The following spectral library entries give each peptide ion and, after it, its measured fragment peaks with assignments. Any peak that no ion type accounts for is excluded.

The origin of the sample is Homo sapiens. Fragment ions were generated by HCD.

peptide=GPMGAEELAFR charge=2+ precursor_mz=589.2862
120.081 14 immonium F
127.086 30 a2
155.081 38 b2
158.092 3 y1-NH3
173.091 3 internal-AE-CO
175.118 18 y1
201.086 3 internal-AE
201.104 4 internal-PM-CO
215.138 7 internal-EL-CO
229.098 2 internal-PM
243.133 3 internal-EL
258.125 5 a3
268.111 8 b3-H2O
286.120 5 b3
322.185 3 y2
343.142 6 b4
386.185 5 a5
393.223 7 y3
414.177 4 b5
506.307 15 y4
560.774 10 y10^2
580.280 2 precursor-H2O^2
635.349 17 y5
764.389 34 y6
835.429 25 y7
892.449 100 y8
1023.489 47 y9
Reliability: 99%

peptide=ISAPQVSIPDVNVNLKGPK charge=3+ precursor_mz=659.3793
129.102 40 y1-H2O
147.113 20 y1
173.128 34 a2
183.113 82 b2-H2O
201.123 34 b2
254.149 56 b3-H2O
301.186 24 y3
325.186 55 internal-PQV
412.219 21 internal-PQVS
426.195 13 internal-PDVN
441.247 17 internal-NVNL
484.797 18 y9^2
525.305 18 internal-PQVSI
568.992 25 y16^3
590.837 84 y11^2
656.408 30 y6
665.362 20 b7-H2O
755.479 21 y7
869.518 29 y8
1180.667 100 y11
1380.781 13 y13
Reliability: 99%

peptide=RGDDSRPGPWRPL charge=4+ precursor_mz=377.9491
112.087 4 immonium R-NH3
159.092 4 immonium W
214.130 4 b2
229.155 16 y2
244.141 4 internal-SR
254.161 5 internal-RP
284.139 2 internal-PW
312.131 2 b3-NH3
329.157 13 b3
334.698 9 y5^2
335.156 4 b6-H2O^2
335.653 2 b6-NH3^2
343.188 9 internal-WR
344.161 19 b6^2
367.245 2 y3-H2O
368.228 3 y3-NH3
385.256 32 y3
392.690 2 b7^2
398.215 16 internal-SRPG
411.735 2 y7^2
412.193 10 b8-H2O^2
421.199 100 b8^2
426.172 2 b4-H2O
427.157 4 b4-NH3
427.547 7 b11^3
444.184 40 b4
469.727 4 b9^2
489.786 2 y8^2
531.218 3 b5
533.302 7 y9^2
562.768 3 b10^2
571.337 52 y4
590.819 2 y10^2
668.392 3 y5
670.291 4 b6-NH3
725.412 3 y6
Reliability: 99%